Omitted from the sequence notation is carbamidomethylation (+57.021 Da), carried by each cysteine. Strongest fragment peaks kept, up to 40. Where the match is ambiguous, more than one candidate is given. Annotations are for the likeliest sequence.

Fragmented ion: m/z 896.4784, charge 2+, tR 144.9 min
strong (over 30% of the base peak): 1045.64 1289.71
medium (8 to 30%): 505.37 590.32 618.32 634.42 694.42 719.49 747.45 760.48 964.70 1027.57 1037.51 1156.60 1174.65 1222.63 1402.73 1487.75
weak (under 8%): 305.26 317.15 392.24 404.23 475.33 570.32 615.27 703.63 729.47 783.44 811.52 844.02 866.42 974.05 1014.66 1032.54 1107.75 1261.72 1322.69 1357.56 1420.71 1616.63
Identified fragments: {"y3": 305.26, "y4": 404.23, "y6": 590.32, "y7": 703.63, "y8": 760.48, "y11": 1045.64, "y12": 1174.65, "y13": 1289.71, "y14": 1402.73, "y15^2+": 783.44, "b5": 618.32, "b6": 747.45, "b9": 1032.54, "b14": 1487.75, "y11-H2O": 1027.57, "y12-H2O": 1156.60, "b6-H2O": 729.47, "b9-H2O": 1014.66, "a6": 719.49}
Call: ILYLDEPTSGLDAVSAK
P(correct): 0.99
Close rivals: none in contention
PTMs: none
Formula: C80H130N18O28
Mass error: +6.7 ppm
Backbone bonds with an ion: 10 of 16
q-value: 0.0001
Order taken from the database: P7-S9, D12-A13, S15-K17

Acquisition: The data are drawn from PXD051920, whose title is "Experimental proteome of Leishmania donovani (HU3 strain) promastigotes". Source species: Leishmania donovani. Sample details: strain: HU3; material: promastigote cells; time: mid-logarithmic growth phase; medium: RPMI with 10% fetal bovine serum and hemin. The protease used was trypsin. Acquisition instrument: LTQ Orbitrap Velos. Fragment masses are of low resolution, good to about 0.5 m/z.